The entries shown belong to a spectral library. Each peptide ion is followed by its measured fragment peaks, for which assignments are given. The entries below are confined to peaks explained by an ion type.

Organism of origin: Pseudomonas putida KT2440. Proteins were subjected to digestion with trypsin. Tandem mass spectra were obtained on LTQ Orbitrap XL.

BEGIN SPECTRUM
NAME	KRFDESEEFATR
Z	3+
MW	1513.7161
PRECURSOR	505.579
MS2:
120.081 ... 56 imm(F)
175.118 ... 43 y1
265.638 ... 16 b4-NH3++
276.166 ... 22 y2
347.202 ... 67 y3
446.704 ... 8 b7++
494.272 ... 100 y4
511.230 ... 8 b8++
547.299 ... 10 b4
605.302 ... 5 y5-H2O
623.313 ... 77 y5
676.343 ... 9 b5
752.354 ... 15 y6
892.403 ... 10 b7
END SPECTRUM
Confidence: 99%

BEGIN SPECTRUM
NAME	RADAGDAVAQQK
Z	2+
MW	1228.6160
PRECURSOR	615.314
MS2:
101.071 ... 45 imm(Q)
129.102 ... 70 y1-H2O
147.113 ... 39 y1
200.103 ... 17 int AQ
258.144 ... 53 y2-NH3
275.172 ... 17 y2
343.172 ... 34 b3
378.686 ... 17 b8++
386.206 ... 18 y3-NH3
586.258 ... 74 b6
606.800 ... 72 parent-NH3++
756.365 ... 77 b8
827.402 ... 75 b9
955.459 ... 100 b10
END SPECTRUM
Confidence: 99%

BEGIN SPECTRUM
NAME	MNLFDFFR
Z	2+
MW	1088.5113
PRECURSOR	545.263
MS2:
86.097 ... 32 imm(L/I)
104.053 ... 100 imm(M)
120.081 ... 20 imm(F)
175.118 ... 13 y1
218.094 ... 4 a2
229.063 ... 12 b2-NH3
246.090 ... 85 b2
322.184 ... 2 y2
359.174 ... 8 b3
469.255 ... 33 y3
584.282 ... 49 y4
731.349 ... 61 y5
844.434 ... 40 y6
941.451 ... 4 y7-NH3
958.469 ... 22 y7
END SPECTRUM
Confidence: 99%

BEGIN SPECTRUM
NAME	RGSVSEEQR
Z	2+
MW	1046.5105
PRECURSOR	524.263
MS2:
112.088 ... 9 imm(R-NH3)
157.109 ... 4 y1-H2O
175.120 ... 37 y1
303.179 ... 82 y2
432.223 ... 6 y3
515.261 ... 25 parent-H2O++
515.752 ... 100 parent-NH3++
616.308 ... 12 b6
745.349 ... 58 b7
873.416 ... 15 b8
891.422 ... 13 y8
END SPECTRUM
Confidence: 99%